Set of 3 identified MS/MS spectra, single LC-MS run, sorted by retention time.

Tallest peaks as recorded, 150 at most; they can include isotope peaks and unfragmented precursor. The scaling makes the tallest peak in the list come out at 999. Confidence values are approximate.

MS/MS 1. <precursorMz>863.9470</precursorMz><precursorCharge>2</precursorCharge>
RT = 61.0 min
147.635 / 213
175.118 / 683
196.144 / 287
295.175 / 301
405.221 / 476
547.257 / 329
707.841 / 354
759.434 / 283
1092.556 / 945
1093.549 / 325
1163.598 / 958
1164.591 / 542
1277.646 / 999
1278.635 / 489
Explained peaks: y1 175.118 | y7 759.434 | y10 1092.556 | y11 1163.598 | y12 1277.646 | b3-H2O 295.175 | b5-NH3 547.257 | y10 iso1 1093.549 | y11 iso1 1164.591
Possible sequences:
  QIAHNAGFEGSIVIDR	90%
Theoretical neutral mass: 1725.8798 Da
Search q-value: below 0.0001

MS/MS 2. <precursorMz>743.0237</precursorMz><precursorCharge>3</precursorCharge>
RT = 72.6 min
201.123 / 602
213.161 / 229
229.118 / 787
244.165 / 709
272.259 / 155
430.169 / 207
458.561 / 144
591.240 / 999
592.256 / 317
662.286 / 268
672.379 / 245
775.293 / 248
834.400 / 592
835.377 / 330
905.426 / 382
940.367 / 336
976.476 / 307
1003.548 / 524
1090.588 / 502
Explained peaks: y2 244.165 | y7 834.400 | y8 905.426 | y9 976.476 | b8 940.367 | b7-H2O 775.293 | PTNYD internal 591.240
Possible sequences:
  EAYQDADFVVIAAPTNYDPK	90%
Theoretical neutral mass: 2226.0481 Da
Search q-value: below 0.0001

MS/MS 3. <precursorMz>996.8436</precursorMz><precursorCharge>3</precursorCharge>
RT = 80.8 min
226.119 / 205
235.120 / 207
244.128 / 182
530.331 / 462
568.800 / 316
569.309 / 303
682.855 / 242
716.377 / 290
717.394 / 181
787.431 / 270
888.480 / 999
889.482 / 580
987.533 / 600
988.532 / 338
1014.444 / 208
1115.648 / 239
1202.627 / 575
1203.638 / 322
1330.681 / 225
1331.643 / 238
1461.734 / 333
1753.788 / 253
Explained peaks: y4 530.331 | y6 716.377 | y7 787.431 | y8 888.480 | y9 987.533 | y11 1202.627 | y12 1330.681 | y13 1461.734 | b10^2+ 568.800 | b12^2+ 682.855 | DK internal 244.128 | y8 iso1 889.482 | y9 iso1 988.532 | y11 iso1 1203.638
Possible sequences:
  VLDKFVAPHEVEYMQSQVTAADELIR	90%
Theoretical neutral mass: 2987.5063 Da
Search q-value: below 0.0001

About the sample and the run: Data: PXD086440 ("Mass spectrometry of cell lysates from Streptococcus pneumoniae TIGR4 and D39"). The study covers Streptococcus pneumoniae TIGR4 and Streptococcus pneumoniae D39. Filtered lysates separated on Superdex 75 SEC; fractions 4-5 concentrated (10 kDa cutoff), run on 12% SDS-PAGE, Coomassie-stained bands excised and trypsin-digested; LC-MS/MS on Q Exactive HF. Recorded for this sample: strain: D39; genotype: wild type; material: cell lysate; extract: size-exclusion fractions 4-5, >10 kDa, SDS-PAGE band. Proteolysis: trypsin. The mass spectrometer used for acquisition was Q Exactive HF.